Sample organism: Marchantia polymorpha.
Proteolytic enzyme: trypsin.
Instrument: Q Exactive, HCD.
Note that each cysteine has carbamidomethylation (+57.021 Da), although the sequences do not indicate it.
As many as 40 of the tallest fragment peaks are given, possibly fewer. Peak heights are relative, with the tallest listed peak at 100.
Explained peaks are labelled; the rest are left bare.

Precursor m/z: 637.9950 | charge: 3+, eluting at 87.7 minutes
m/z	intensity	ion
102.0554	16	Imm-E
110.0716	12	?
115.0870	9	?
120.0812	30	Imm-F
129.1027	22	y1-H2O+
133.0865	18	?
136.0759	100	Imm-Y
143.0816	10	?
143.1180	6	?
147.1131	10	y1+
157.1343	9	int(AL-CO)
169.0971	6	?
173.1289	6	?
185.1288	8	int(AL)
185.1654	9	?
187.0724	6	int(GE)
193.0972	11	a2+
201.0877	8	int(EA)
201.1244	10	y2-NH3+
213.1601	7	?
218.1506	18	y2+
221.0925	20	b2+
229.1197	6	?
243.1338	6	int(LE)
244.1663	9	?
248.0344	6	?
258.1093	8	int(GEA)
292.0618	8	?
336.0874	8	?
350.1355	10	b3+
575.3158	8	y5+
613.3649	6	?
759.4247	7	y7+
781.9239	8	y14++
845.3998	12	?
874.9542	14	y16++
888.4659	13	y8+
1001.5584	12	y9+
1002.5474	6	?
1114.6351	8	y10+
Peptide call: YGEAETFLLEALNKDAK (almost certain, 99%)
Mods: none | Formula: C86H134N20O29 | Theoretical neutral mass: 1910.9626 Da | Precursor mass error: +0.3 ppm | Bonds covered: 10 of 16 | Measured neutral mass: 1910.963 Da